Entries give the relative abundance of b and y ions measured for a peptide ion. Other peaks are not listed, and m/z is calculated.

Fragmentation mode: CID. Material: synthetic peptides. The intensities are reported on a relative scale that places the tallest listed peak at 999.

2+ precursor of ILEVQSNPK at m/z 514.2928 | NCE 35
227.175 330 b2
244.166 80 y2
356.218 160 b3
358.208 90 y3
401.209 30 y7²⁺
445.241 190 y4
455.286 100 b4
457.751 90 y8²⁺
573.299 260 y5
583.345 70 b5
670.377 50 b6
672.367 340 y6
784.420 70 b7
801.410 999 y7
881.473 20 b8
914.494 70 y8

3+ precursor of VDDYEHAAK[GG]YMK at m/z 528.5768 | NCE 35
215.103 110 b2
330.130 30 b3
380.151 20 b6²⁺
413.218 10 y6²⁺
415.669 10 b7²⁺
441.217 20 y3
451.188 20 b8²⁺
481.747 50 y7²⁺
493.193 10 b4
546.269 60 y8²⁺
627.800 110 y9²⁺
653.789 20 b10²⁺
683.354 30 y4
685.314 999 y10²⁺
719.309 30 b11²⁺
742.827 859 y11²⁺
754.392 20 y5
825.429 20 y6

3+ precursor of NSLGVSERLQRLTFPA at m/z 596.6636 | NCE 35
187.108 50 y2
202.082 20 b2
315.166 70 b3
334.176 30 y3
372.188 20 b4
422.220 10 b8²⁺
471.256 20 b5
473.279 20 y8²⁺
478.762 10 b9²⁺
542.791 20 b10²⁺
551.330 30 y9²⁺
558.288 50 b6
615.851 40 y10²⁺
659.367 150 y11²⁺
677.383 40 b12²⁺
687.331 20 b7
704.409 20 y6
708.902 130 y12²⁺
727.907 170 b13²⁺
737.412 999 y13²⁺
793.954 310 y14²⁺
801.442 759 b14²⁺
832.468 10 y7
837.470 40 y15²⁺
843.432 20 b8
849.968 50 b15²⁺

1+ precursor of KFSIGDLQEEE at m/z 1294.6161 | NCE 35
476.287 40 b4
533.308 60 b5
534.204 50 y4
647.288 30 y5
648.335 639 b6
761.419 300 b7
762.315 20 y6
819.337 100 y7
889.478 420 b8
932.421 170 y8
1018.520 609 b9
1019.453 310 y9
1147.563 999 b10
1166.521 240 y10

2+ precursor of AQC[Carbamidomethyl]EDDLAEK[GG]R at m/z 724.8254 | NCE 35
360.134 120 b3
417.257 400 y2
489.176 50 b4
546.299 440 y3
604.203 110 b5
617.337 639 y4
625.278 999 y9²⁺
689.307 50 y10²⁺
730.421 160 y5
832.314 130 b7
845.448 270 y6
903.351 100 b8
960.474 290 y7
1032.394 100 b9
1089.517 220 y8
1249.548 390 y9
1274.532 90 b10